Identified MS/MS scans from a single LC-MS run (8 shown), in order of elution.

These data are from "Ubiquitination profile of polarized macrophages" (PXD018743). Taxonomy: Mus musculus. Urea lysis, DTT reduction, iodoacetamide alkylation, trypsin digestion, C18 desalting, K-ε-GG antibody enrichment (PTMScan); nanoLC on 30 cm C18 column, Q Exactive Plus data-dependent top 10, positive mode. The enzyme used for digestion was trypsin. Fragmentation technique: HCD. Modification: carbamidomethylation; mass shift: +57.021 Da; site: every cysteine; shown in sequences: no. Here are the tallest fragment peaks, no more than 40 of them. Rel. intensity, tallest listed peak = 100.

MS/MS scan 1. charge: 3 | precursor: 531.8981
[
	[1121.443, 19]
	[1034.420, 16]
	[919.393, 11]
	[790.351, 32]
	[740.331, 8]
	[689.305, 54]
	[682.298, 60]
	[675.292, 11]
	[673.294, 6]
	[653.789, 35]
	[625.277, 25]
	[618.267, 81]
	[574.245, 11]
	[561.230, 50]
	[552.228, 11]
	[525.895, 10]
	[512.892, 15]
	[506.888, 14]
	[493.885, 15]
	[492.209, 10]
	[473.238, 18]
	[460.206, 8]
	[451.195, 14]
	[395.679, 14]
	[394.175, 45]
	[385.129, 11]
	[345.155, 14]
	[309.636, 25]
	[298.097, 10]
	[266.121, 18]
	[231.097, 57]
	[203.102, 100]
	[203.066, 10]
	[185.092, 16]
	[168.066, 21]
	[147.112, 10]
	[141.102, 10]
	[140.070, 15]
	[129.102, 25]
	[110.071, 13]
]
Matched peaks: Imm-H at 110.07, y1-H2O at 129.10, y1 at 147.11, internal SD at 203.07, a2 at 203.10, b2 at 231.10, y4 2+ at 266.12, internal HC at 298.10, y5 2+ at 309.64, y6 2+ at 345.16, internal SHC at 385.13, y3 at 394.18, y7 2+ at 395.68, y8-H2O 2+ at 451.20, b3 at 473.24, precursor-H2O 3+ at 525.90, y10-H2O 2+ at 552.23, y10 2+ at 561.23, internal EK(gg)SD at 574.25, y5 at 618.27, y11-H2O 2+ at 673.29, b5 at 675.29, y11 2+ at 682.30, y6 at 689.31, y7 at 790.35, y8 at 919.39, y9 at 1034.42, y10 at 1121.44
Call: TEK(gg)SDETASHCSK
Probability correct: 0.99
Molecular formula: C61H100N20O28S
Mass error: -0.7 ppm
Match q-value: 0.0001

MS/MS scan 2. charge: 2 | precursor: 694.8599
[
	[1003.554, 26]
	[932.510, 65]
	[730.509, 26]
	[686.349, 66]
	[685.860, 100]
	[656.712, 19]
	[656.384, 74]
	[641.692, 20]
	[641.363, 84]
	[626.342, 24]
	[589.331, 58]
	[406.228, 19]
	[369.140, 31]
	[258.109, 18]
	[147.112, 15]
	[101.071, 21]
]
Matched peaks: a1 at 101.07, y1 at 147.11, b2 at 258.11, b3-NH3 at 369.14, y4 at 406.23, precursor-H2O 2+ at 685.86, precursor-NH3 2+ at 686.35, y8 at 932.51, y9 at 1003.55
Call: QEQAGK(gg)NLGTTK
Probability correct: 0.90
Molecular formula: C56H97N19O22
Mass error: -0.2 ppm
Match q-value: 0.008

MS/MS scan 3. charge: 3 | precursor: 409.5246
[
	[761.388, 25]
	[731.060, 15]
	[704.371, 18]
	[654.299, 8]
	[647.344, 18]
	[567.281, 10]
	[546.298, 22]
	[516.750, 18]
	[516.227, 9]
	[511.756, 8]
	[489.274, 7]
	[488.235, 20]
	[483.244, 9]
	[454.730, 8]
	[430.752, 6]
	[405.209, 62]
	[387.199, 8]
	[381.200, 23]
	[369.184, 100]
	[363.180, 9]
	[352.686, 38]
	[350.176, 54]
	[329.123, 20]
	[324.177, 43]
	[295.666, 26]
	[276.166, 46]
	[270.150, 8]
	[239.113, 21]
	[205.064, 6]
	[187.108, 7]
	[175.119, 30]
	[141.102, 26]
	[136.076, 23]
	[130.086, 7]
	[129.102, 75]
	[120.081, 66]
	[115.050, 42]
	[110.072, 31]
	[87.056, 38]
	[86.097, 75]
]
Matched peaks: Imm-F at 120.08, y1 at 175.12, b2 at 205.06, y2 at 276.17, y4 2+ at 324.18, y5 2+ at 352.69, y6 2+ at 381.20, y3-H2O at 387.20, y3 at 405.21, y7 2+ at 454.73, y8 2+ at 483.24, y9 2+ at 511.76, y4 at 647.34, y5 at 704.37, y6 at 761.39
Call: M(ox)GGGFGGK(gg)ETR
Probability correct: 0.99
Molecular formula: C49H79N17O18S
Mass error: +0.8 ppm
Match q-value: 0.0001

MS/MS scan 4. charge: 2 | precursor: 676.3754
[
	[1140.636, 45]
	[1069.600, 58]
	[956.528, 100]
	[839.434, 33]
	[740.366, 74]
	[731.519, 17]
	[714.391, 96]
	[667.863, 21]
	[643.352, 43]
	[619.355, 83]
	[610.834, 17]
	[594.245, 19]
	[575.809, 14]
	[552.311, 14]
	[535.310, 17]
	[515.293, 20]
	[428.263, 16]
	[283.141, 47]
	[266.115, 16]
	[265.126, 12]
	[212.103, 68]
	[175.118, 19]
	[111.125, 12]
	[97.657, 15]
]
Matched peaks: y1 at 175.12, b2 at 212.10, b3-H2O at 265.13, b3-NH3 at 266.12, b3 at 283.14, y4 at 428.26, y5 at 515.29, y9 2+ at 535.31, y11-NH3 2+ at 610.83, y11 2+ at 619.36, y6 at 643.35, precursor-NH3 2+ at 667.86, y7 at 714.39, y8 at 956.53, y9 at 1069.60, y10 at 1140.64
Call: NPALK(gg)AQSGPVR
Probability correct: 0.99
Molecular formula: C57H98N20O18
Mass error: -0.4 ppm
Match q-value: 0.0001

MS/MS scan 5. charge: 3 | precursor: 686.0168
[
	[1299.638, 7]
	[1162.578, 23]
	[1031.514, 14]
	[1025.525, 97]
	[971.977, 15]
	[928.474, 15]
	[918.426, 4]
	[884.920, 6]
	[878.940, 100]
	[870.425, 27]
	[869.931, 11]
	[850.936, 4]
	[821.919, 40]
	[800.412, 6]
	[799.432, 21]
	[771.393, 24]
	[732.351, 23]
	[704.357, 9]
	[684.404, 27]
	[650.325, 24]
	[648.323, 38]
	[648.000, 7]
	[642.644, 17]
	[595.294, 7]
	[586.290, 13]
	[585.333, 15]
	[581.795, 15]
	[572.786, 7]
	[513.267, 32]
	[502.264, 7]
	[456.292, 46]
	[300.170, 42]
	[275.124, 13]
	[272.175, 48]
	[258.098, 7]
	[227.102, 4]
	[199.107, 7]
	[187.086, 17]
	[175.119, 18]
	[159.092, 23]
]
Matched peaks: Imm-W at 159.09, y1 at 175.12, internal PE-CO at 199.11, internal PE at 227.10, a2 at 272.18, internal HH at 275.12, b2 at 300.17, y4 at 456.29, y9 2+ at 513.27, y10-H2O 2+ at 572.79, y10 2+ at 581.80, y5 at 585.33, internal NTK(gg)H at 595.29, y15 3+ at 648.32, y11 2+ at 650.33, y6 at 684.40, y12 2+ at 771.39, y7 at 799.43, y13 2+ at 821.92, y14-H2O 2+ at 869.93, y14-NH3 2+ at 870.43, y14 2+ at 878.94, b14 2+ at 884.92, y8 at 928.47, y15 2+ at 971.98, y9 at 1025.53, b7 at 1031.51, y10 at 1162.58, y11 at 1299.64
Call: LWNTK(gg)HHPEDVEPALR
Probability correct: 0.99
Molecular formula: C91H138N28O27
Mass error: -0.0 ppm
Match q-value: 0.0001

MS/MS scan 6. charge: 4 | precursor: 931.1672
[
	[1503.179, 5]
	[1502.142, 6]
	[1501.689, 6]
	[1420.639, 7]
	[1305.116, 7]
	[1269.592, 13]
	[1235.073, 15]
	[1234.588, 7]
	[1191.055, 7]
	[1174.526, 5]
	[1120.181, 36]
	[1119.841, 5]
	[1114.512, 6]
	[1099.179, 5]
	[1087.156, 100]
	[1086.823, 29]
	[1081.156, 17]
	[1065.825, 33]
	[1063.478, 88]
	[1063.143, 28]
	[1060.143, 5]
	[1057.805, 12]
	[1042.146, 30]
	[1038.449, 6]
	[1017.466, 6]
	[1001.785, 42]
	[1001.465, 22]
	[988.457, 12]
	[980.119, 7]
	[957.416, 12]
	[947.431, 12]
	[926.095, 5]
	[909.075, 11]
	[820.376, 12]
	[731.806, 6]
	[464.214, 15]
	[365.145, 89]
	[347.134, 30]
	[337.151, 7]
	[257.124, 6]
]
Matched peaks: internal AGQ at 257.12, a3 at 337.15, b3-H2O at 347.13, b3 at 365.15, b4 at 464.21, y7 at 820.38, y27 3+ at 1063.14, y27 3+ 13C at 1063.48, y28 3+ at 1086.82, y28 3+ 13C at 1087.16, y29 3+ at 1119.84, y21 2+ at 1269.59, y22 2+ at 1305.12, y25 2+ at 1501.69
Call: NSYVAGQYDDAASYK(gg)HLNSHMNALHQGM(ox)QANR
Probability correct: 0.90
Molecular formula: C155H233N51O53S2
Mass error: -4.0 ppm
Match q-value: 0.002

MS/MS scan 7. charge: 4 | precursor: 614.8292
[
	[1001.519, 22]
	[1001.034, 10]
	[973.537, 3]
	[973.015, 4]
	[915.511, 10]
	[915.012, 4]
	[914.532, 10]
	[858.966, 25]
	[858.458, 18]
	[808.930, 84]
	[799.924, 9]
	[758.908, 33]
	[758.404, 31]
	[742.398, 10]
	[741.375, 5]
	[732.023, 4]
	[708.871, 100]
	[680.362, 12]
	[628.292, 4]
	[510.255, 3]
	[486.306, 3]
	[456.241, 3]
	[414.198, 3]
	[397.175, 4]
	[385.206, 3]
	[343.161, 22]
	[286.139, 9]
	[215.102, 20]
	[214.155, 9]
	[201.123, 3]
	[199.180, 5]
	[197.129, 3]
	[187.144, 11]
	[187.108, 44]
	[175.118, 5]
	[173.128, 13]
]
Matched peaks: internal VT-CO at 173.13, y1 at 175.12, a2 at 187.11, internal VT at 201.12, b2 at 215.10, internal IGD at 286.14, b3 at 343.16, internal GDIV at 385.21, internal QIGD at 414.20, b4 at 456.24, b6 at 628.29, y10 2+ at 680.36, y11 2+ at 708.87, b7 at 741.38, y12 2+ at 758.40, y12 2+ 13C at 758.91, y13-H2O 2+ at 799.92, y13 2+ at 808.93, y14 2+ at 858.46, y14 2+ 13C at 858.97, y7 at 914.53, y15 2+ at 915.01, y17 2+ at 1001.03
Call: DVQIGDIVTVGECRPLSK(gg)TVR
Probability correct: 0.99
Molecular formula: C103H178N32O35S
Mass error: +1.0 ppm
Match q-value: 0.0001

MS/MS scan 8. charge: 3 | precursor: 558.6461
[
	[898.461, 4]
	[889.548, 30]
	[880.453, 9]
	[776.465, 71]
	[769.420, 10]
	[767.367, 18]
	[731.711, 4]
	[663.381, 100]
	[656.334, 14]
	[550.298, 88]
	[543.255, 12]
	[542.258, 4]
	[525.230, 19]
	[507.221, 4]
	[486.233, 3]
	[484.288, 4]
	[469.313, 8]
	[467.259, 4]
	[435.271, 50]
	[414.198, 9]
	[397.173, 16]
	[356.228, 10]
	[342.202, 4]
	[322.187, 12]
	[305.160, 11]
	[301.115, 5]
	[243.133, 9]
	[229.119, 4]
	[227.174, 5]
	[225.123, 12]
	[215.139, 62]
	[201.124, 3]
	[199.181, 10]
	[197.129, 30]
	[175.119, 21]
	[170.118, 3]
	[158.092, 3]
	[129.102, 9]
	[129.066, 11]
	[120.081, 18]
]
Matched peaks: Imm-F at 120.08, y1-NH3 at 158.09, y1 at 175.12, internal LL-CO at 199.18, internal LD-CO at 201.12, a2 at 215.14, b2-H2O at 225.12, internal LL at 227.17, internal LD at 229.12, b2 at 243.13, internal GDQ at 301.12, y2-NH3 at 305.16, y2 at 322.19, internal LLD at 342.20, internal K(gg)L at 356.23, b4-H2O at 397.17, internal IGDQ at 414.20, y3 at 435.27, internal K(gg)LL at 469.31, internal QK(gg)L at 484.29, internal DQK(gg) at 486.23, b5-H2O at 525.23, internal GDQK(gg) at 543.26, y4 at 550.30, y5 at 663.38, b6-H2O at 767.37, y6 at 776.47, b7-H2O at 880.45, y7 at 889.55, b7 at 898.46
Call: EIGDQK(gg)LLLDLFR
Probability correct: 0.99
Molecular formula: C75H124N20O23
Mass error: +1.0 ppm
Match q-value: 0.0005